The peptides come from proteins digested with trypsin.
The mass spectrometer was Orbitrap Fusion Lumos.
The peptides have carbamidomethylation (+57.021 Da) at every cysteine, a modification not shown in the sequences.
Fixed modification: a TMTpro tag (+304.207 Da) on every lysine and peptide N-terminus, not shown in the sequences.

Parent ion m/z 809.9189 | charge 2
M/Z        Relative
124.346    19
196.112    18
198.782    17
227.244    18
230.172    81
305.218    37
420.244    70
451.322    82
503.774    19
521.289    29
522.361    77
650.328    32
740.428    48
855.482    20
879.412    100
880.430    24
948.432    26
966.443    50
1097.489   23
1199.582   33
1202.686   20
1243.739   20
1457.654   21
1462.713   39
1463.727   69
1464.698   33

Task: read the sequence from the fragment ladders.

The 2+ precursor ion, m/z 809.9189, has neutral mass 1617.823 Da.

y series, read from the C-terminus, beginning at water plus a proton (19.018):
y1 451.322: +432.304 = K(+304.21)
y2 522.361: +71.039 = A
y4 740.428: +218.067 = a gap that could be A + M(+15.99), or M + S
y? 1199.582: +459.154 = a stretch that the mass alone does not identify
MH+ - last y ion: 419.25 = D with the terminal +304.21

b-ion series, N-terminus onward, starting at 1.007 (a proton):
b1 420.244: +419.237 = D with the terminal +304.21
b2 521.289: +101.045 = T
b3 650.328: +129.039 = E
b5 879.412: +229.084 = a gap that could be D + N
b6 966.443: +87.031 = S
b7 1097.489: +131.046 = M
From the end of the b ladder to the whole peptide (MH+, less water): 503.33 = a gap that could be A + K(+304.21)

From these steps alone: DTE[229.084]SMAK.

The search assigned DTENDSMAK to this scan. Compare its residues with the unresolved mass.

229.084: ND, 229.070 by calculation
Total: 1617.817 Da calculated, 1617.823 Da from the precursor.

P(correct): 0.99
Peak identities: tag ion = 305.218, b1 = 420.244, y1 = 451.322, b2 = 521.289, y2 = 522.361, b3 = 650.328, y4 = 740.428, b5 = 879.412, b6-H2O = 948.432, b6 = 966.443, b7 = 1097.489, y8 = 1199.582